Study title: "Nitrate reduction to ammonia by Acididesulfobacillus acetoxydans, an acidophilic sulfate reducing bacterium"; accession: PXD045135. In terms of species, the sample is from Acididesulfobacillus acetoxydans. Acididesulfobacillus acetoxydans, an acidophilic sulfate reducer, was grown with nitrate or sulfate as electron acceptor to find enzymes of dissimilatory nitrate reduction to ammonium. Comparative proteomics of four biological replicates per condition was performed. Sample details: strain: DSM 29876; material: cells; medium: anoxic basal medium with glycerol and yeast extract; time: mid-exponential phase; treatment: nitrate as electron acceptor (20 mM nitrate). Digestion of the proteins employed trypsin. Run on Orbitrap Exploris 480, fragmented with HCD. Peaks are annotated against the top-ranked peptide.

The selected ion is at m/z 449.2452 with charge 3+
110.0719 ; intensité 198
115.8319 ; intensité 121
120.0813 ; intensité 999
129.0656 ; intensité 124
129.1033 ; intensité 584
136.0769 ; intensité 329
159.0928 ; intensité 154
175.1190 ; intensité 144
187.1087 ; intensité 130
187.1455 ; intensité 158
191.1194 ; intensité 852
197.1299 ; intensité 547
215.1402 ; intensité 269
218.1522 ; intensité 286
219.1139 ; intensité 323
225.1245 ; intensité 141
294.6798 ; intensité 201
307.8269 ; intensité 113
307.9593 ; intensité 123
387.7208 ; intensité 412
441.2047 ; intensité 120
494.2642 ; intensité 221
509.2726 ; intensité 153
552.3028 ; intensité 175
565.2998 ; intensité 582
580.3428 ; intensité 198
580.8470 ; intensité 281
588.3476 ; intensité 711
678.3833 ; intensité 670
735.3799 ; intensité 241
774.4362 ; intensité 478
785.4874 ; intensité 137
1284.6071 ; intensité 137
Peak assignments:
* 159.09 = W immonium
* 175.12 = y1
* 215.14 = a2
* 225.12 = b2-18
* 294.68 = y5^2
* 387.72 = y6^2
* 441.20 = b4-18
* 552.30 = y9^2
* 588.35 = y5
* 774.44 = y6
Best match: ELDTLWGEVKR 0.90
Mods: none; Formula: C60H96N16O19; Error: +7.4 ppm; Explained intensity: 27%; Cleavages seen: 4 of 10; Source protein: Nicotinate phosphoribosyltransferase (DEACI_0507, A0A8S0Y237); Position in protein: 431-441; Protein's organism: Acididesulfobacillus acetoxydans; Neutral mass: 1344.714 Da